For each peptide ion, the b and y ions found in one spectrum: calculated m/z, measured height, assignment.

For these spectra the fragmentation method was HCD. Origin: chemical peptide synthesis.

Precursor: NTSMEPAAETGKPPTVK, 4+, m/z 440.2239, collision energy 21
147.113,184 <y1>
216.098,506 <b2>
271.171,111 <y5^2>
303.130,229 <b3>
399.228,999 <y12^3>
434.170,161 <b4>
478.774,117 <y9^2>
514.293,341 <y10^2>
549.811,241 <y11^2>
563.213,710 <b5>
598.338,824 <y12^2>
660.266,98 <b6>
731.303,119 <b7>

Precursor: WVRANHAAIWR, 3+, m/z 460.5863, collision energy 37
175.119,999 <y1>
361.198,245 <y2>
382.701,303 <b6^2>
418.220,148 <b7^2>
474.282,364 <y3>
513.293,676 <b4>
545.319,980 <y4>
597.336,207 <y10^2>
616.357,873 <y5>
627.336,691 <b5>
764.395,44 <b6>

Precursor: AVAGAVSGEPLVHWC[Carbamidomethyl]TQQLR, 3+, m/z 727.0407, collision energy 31
171.113,666 <b2>
175.119,382 <y1>
242.150,145 <b3>
288.203,47 <y2>
299.171,296 <b4>
370.208,328 <b5>
469.277,81 <b6>
544.320,28 <y4>
564.772,404 <y8^2>
614.306,138 <y9^2>
645.368,54 <y5>
719.375,999 <y11^2>
783.896,43 <y12^2>
805.398,462 <y6>
812.407,315 <y13^2>
855.923,995 <y14^2>
905.457,417 <y15^2>
940.975,90 <y16^2>
969.486,263 <y17^2>
991.478,564 <y7>
1005.005,299 <y18^2>
1128.537,736 <y8>
1227.605,176 <y9>
1340.689,41 <y10>
1437.742,227 <y11>

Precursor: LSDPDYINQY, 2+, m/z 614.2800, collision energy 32
182.081,999 <y1>
201.123,289 <b2>
310.140,129 <y2>
316.150,168 <b3>
424.183,159 <y3>
691.293,659 <b6>
804.377,256 <b7>